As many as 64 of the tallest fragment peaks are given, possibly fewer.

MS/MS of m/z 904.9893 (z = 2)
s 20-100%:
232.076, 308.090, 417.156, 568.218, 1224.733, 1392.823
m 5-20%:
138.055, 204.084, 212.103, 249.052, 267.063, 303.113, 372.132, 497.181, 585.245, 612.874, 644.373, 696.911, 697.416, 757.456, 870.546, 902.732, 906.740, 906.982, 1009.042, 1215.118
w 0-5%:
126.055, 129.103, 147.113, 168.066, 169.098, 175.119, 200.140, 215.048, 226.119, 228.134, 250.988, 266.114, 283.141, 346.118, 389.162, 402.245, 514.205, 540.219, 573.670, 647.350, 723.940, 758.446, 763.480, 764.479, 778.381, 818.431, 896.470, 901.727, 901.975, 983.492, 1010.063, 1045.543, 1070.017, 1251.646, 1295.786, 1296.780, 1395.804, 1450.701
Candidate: AC(+57.02)ANPAPGTVILLENLR, high, 99%
Elemental formula: C78H133N23O24S | Mass error: +1.4 ppm | Matched intensity: 63% | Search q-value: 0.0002 | Protein: Phosphoglycerate kinase (IscW_ISCW015616, B7P585) | Position in protein: 105-121 | Organism: Ixodes scapularis | Observed mass: 1807.964 Da | Order not fixed by the main ion series: A1-C2, P7-V10, L13-E14, N15-L16
Peak identities:
169.10 → internal-PA
175.12 → y1
200.14 → internal-NL-CO
212.10 → internal-NP
226.12 → internal-APG
228.13 → internal-NL
232.08 → b2
283.14 → internal-ANP
303.11 → b3
346.12 → internal-C(+57.02)AN
389.16 → a4
402.25 → y3
417.16 → b4
497.18 → b5-NH3
514.21 → b5
568.22 → b6-NH3
585.25 → b6
612.87 → y11++
644.37 → y5
696.91 → y13++
697.42 → y13++ iso1
757.46 → y6
870.55 → y7
896.47 → parent-NH3++
1224.73 → y11
1295.79 → y12
1296.78 → y12 iso1
1392.82 → y13

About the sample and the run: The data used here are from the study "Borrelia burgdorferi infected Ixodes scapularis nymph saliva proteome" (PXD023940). Saliva collected into 2% pilocarpine-PBS; about 2 µg protein digested in-solution with trypsin in 2 M urea, reduced with TCEP, alkylated with iodoacetamide; nanoflow LC-MS/MS on a Q Exactive; spectral counting (NSAF). The sample: organism: Ixodes scapularis; material: saliva. Proteolysis: trypsin. Instrument: Q Exactive.